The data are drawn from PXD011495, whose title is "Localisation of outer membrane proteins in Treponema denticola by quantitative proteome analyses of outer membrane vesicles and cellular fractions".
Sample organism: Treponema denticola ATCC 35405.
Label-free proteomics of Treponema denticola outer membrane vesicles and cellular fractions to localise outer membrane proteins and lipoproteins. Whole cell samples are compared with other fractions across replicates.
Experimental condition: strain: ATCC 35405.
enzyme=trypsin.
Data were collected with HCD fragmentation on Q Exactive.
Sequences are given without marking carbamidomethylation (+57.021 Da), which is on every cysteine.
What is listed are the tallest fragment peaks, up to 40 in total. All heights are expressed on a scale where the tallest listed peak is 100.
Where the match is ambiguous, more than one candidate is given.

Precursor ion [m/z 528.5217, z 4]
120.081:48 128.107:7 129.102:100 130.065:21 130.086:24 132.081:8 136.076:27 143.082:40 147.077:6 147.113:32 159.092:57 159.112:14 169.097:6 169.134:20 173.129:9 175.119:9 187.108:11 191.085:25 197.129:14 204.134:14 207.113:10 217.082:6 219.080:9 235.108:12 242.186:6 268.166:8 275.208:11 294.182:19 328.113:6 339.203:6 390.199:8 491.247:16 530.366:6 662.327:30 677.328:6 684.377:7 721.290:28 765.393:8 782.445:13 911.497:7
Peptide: VSMDDPVAAWKEHDAALKK (90%)
Modifications: none
Molecular formula: C93H147N25O29S
Monoisotopic mass: 2110.0517 Da
Backbone bonds with an ion: 6 of 18
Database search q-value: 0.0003
Order taken from the database: V1-S2, M3-V7, A8-K11, E12-D14, A15-L17
Peaks accounted for:
y1-18 129.102
imm W 159.092
y1 147.113
y1-17 130.086
a2 159.112
y2 275.208
b2 187.108
PVA internal 268.166
y8 911.497
y12^2 684.377
PVAA internal 339.203
y5 530.366
DDP internal 328.113
b2-18 169.097
Another precursor seems to contribute: NDRGYDWWTGEGK [z=3] - y2 204.134, y4 390.199, y5 491.247, y6 677.328, b6 721.290